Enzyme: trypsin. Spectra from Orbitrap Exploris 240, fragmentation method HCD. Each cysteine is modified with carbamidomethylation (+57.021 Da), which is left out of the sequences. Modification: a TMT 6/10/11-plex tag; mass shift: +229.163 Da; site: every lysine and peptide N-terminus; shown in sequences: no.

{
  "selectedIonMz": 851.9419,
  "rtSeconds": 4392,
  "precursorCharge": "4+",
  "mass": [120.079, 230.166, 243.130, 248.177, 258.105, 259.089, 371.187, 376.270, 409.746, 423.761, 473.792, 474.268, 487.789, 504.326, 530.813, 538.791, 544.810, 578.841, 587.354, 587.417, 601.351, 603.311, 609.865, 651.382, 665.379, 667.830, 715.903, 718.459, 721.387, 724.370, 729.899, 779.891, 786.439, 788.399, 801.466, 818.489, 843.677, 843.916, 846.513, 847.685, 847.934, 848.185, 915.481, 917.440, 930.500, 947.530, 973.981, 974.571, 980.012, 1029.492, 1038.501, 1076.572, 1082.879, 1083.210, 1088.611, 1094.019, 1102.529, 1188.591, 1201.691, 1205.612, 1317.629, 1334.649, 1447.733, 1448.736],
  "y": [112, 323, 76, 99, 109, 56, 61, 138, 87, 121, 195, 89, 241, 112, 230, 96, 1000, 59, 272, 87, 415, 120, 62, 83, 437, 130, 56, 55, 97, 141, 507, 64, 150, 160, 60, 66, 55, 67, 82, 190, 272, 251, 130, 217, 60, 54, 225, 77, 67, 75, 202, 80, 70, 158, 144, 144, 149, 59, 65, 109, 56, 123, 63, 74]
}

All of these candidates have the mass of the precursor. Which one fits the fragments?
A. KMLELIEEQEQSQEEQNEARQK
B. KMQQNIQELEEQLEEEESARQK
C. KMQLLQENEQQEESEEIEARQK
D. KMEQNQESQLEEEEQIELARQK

The answer is KMQQNIQELEEQLEEEESARQK, option B. How many b and y ions does each candidate match? 7 for A, 32 for B, 9 for C and 4 for D.

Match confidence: 99%
Annotated peaks: 544.810 is b5^2+, 729.899 is b8^2+, 665.379 is b7^2+, 601.351 is b6^2+, 230.166 is cleaved tag, 847.934 is precursor-NH3^4+ 13C, 848.185 is precursor-NH3^4+ 13C2, 487.789 is b4^2+, 973.981 is y14^2+, 917.440 is y13^2+, 1038.501 is y15^2+, 847.685 is precursor-NH3^4+, 788.399 is y11^2+, 786.439 is b9^2+, 1102.529 is y16^2+, 1088.611 is b5, 1094.019 is y16-NH3^2+, 724.370 is y10^2+, 376.270 is y1, 915.481 is b11^2+, 667.830 is y9^2+, 1334.649 is y9, 423.761 is b3^2+, 603.311 is y8^2+, 504.326 is y2, 258.105 is internal-QE, 1205.612 is y8, 721.387 is b8-NH3^2+, 538.791 is y7^2+, 474.268 is y6^2+, 409.746 is y5^2+, 587.417 is b1, 846.513 is b3, 1076.572 is y7, 974.571 is b4, 243.130 is internal-EL, 1029.492 is y15-H2O^2+, 1448.736 is y10 13C, 843.916 is y12-H2O^2+, 818.489 is y5, 1201.691 is b6, 779.891 is y11-NH3^2+, 1447.733 is y10, 371.187 is internal-IQE, 801.466 is y5-NH3, 930.500 is y6-NH3, 1188.591 is y8-NH3, 1317.629 is y9-NH3, 259.089 is internal-EE, 718.459 is b2, 947.530 is y6